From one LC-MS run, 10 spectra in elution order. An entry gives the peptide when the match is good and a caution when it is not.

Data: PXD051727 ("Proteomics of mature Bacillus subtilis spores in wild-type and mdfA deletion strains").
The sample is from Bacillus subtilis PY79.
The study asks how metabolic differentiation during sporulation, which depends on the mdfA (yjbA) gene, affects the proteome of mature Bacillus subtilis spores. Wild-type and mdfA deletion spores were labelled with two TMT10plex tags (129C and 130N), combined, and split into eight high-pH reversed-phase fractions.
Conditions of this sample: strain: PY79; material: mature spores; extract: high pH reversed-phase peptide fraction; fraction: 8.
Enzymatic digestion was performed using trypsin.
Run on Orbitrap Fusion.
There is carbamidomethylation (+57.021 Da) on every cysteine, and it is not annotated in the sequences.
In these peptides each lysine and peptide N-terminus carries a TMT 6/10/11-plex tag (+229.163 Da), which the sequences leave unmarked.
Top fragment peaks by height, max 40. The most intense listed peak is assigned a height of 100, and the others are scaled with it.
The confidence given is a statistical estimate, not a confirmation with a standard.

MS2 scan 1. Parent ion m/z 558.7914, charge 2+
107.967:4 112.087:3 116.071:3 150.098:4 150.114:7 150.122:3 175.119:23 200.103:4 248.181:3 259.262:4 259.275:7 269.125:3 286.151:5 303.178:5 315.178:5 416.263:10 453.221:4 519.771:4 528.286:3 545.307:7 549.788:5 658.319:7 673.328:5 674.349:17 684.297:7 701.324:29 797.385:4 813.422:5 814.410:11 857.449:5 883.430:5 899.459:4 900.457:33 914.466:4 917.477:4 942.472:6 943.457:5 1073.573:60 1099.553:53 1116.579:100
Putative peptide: not identified

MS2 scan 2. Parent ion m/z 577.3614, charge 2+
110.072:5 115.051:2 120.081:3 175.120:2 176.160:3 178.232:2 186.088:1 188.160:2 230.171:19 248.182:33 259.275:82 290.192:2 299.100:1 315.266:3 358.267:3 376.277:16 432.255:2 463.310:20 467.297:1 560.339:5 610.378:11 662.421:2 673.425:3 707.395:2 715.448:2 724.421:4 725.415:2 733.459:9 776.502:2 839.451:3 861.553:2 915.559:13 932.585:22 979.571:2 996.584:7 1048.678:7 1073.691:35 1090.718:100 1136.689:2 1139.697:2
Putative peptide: no reliable match

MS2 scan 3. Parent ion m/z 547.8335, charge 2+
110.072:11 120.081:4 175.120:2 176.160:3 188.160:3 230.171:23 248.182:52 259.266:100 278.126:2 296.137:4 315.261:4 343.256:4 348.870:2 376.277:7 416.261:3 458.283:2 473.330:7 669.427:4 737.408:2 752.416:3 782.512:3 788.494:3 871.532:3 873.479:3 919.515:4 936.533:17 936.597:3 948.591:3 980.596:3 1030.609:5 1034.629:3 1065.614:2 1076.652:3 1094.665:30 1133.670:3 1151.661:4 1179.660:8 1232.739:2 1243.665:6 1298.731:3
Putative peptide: not identified

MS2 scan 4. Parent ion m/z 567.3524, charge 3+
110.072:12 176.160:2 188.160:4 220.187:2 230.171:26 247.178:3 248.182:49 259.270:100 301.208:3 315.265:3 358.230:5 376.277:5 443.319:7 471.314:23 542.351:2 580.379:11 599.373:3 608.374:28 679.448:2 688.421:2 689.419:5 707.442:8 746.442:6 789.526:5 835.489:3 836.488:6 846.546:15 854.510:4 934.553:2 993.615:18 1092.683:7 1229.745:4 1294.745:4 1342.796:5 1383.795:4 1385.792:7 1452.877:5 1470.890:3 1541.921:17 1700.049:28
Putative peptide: unknown

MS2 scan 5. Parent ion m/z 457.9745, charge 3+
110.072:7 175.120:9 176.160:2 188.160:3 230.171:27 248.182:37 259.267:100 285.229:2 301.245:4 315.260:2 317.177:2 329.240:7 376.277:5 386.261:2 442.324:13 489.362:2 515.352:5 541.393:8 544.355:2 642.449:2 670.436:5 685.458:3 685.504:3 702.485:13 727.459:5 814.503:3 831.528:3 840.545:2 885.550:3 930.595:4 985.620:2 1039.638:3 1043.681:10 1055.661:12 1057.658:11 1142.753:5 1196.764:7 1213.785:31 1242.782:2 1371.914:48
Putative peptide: VLVEGLKR
Estimated confidence: very strong, 99%
Not ruled out: none in contention
Modified residues: only the fixed ones | Share of listed intensity explained: 40% | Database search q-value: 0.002
Fragment assignments: 1371.91 [prec]; 230.17 [whole tag]; 702.49 [y4]; 442.32 [b2]; 1043.68 [y7]; 175.12 [y1]; 541.39 [b3]; 329.24 [b1]; 670.44 [b4]; 515.35 [y2-17]; 727.46 [b5]; 930.60 [y6]; 301.25 [a1]; 685.46 [y4-17]; 814.50 [y5-17]; 831.53 [y5]; 840.55 [b6]

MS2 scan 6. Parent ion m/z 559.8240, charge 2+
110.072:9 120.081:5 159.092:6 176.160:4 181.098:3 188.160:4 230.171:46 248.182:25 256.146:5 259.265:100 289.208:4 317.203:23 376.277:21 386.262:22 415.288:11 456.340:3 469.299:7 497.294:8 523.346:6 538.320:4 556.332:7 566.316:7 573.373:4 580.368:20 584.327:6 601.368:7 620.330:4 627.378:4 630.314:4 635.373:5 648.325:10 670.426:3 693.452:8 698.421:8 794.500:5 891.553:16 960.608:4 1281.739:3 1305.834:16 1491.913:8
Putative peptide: no confident match

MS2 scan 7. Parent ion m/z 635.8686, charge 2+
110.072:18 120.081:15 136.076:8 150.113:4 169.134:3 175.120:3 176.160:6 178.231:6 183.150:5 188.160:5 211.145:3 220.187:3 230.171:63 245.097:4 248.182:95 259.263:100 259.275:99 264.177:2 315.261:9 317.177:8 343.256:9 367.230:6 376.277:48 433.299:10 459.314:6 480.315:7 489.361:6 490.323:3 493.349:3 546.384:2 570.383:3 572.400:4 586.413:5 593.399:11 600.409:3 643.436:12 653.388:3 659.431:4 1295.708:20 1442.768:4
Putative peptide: unassigned

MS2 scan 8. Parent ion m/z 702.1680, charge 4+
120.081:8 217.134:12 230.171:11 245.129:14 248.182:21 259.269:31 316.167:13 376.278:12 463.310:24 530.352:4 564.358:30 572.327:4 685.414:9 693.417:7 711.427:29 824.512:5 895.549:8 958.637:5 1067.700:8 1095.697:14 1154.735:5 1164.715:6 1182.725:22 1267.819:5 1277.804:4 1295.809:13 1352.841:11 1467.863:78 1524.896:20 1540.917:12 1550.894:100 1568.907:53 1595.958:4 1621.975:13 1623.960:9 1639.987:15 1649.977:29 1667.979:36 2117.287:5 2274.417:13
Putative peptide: no reliable match

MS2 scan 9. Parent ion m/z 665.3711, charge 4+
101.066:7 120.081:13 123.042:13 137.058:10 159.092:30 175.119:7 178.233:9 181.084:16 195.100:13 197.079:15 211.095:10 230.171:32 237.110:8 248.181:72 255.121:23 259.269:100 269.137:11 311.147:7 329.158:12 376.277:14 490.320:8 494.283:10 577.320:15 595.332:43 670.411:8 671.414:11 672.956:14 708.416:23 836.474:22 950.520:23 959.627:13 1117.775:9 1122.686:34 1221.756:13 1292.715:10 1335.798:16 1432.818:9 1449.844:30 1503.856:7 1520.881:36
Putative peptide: unknown

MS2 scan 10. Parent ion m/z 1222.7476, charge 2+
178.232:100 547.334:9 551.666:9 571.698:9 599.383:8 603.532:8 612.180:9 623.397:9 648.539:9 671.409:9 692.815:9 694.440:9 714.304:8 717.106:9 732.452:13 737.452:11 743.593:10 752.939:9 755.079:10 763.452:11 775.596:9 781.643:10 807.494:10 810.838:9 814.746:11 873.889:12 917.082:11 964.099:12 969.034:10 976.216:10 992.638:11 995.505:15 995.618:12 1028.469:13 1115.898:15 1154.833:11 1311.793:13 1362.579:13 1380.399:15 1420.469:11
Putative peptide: no confident match